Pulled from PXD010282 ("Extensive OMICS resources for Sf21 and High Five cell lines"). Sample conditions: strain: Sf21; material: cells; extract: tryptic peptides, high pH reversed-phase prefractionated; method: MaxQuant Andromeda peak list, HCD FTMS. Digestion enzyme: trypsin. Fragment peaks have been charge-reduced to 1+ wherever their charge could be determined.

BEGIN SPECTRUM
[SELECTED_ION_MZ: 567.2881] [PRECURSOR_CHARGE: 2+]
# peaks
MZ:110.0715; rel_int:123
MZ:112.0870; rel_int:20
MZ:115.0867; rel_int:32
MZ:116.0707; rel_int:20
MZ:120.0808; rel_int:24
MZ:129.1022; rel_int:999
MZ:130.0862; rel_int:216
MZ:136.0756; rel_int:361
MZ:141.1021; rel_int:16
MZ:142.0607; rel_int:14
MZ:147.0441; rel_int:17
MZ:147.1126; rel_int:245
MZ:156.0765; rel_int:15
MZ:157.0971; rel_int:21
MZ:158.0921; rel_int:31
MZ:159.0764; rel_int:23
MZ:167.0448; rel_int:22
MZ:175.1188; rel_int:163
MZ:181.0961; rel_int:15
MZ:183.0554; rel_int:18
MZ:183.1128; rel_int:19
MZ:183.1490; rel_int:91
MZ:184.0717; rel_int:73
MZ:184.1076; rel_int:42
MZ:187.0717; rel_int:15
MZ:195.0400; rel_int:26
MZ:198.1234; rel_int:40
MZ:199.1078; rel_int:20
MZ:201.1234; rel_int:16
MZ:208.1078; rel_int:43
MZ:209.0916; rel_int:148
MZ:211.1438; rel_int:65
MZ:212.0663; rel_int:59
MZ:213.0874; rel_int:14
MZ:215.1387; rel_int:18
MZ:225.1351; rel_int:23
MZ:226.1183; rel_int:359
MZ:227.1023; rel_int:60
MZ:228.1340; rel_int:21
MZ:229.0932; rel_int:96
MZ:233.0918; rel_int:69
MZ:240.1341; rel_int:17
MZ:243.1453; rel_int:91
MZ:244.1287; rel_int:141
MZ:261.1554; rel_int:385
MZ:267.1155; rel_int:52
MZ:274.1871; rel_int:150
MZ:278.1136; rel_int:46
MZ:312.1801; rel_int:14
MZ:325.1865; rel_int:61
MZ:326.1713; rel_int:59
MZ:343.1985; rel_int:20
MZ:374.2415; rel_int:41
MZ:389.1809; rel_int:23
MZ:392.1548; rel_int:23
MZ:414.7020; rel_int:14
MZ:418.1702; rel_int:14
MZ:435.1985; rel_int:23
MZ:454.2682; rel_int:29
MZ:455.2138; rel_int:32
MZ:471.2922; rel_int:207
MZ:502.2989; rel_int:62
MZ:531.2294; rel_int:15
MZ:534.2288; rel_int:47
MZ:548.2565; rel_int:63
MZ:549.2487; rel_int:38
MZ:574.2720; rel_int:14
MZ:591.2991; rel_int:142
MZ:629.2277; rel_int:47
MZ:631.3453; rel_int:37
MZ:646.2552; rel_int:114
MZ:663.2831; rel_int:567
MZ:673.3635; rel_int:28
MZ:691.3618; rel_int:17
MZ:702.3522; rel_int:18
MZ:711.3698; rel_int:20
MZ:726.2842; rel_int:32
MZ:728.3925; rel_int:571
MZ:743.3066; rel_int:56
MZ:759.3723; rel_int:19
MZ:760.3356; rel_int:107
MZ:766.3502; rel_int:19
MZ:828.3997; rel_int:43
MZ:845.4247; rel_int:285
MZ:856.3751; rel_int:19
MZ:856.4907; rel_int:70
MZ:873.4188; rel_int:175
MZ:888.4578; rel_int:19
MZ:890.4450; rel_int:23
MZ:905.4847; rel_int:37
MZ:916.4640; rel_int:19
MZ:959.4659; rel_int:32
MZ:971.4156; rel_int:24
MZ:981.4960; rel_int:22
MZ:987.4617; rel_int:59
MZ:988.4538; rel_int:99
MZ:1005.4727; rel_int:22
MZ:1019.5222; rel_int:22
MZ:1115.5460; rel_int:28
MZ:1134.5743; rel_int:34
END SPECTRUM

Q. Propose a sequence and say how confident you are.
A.
* NNYRDPLNK (0.99)

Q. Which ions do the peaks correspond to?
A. y1 at 147.11, y2 at 261.16, y3 at 374.24, y4 at 471.29, y7 at 905.48, y8 at 1019.52, b2 at 229.09, b3 at 392.15, b4 at 548.26, b5 at 663.28, b6 at 760.34, b7 at 873.42, b8 at 987.46, y1-H2O at 129.10, y1-NH3 at 130.09, y2-H2O at 243.15, y2-NH3 at 244.13, y4-NH3 at 454.27, y7-NH3 at 888.46, b2-NH3 at 212.07, b4-NH3 at 531.23, b5-NH3 at 646.26, b6-NH3 at 743.31, a7 at 845.42, a8 at 959.47, int PLN at 325.19, int DPL at 326.17, int YRD at 435.20, immonium R-NH3 at 112.09, immonium Y at 136.08